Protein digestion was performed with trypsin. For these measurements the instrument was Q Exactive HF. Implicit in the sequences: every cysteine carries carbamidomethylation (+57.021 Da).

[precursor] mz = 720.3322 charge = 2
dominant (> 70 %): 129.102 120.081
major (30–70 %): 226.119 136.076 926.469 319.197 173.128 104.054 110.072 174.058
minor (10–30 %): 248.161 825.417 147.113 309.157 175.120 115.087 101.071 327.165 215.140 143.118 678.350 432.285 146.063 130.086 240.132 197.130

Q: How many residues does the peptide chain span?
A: 12 residues.

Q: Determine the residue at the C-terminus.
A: Lysine (K)

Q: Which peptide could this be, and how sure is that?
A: {"[+42.0106]-MDPQTFMDIATK": "99%"}

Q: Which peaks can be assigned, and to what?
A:
- 129.102: y(1)-H2O
- 120.081: Imm-F
- 226.119: PQ internal
- 926.469: y(8)
- 319.197: y(3)
- 104.054: Imm-M
- 174.058: b(1)
- 248.161: y(2)
- 825.417: y(7)
- 147.113: y(1)
- 309.157: PQT-H2O internal
- 101.071: Imm-Q
- 327.165: PQT internal
- 678.350: y(6)
- 432.285: y(4)
- 146.063: a(1)
- 130.086: y(1)-NH3

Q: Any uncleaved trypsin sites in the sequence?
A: No missed cleavages.

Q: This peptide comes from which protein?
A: Trimeric intracellular cation channel type B (DPMN_091270, A0A9D4KZ89), residues 1 to 12.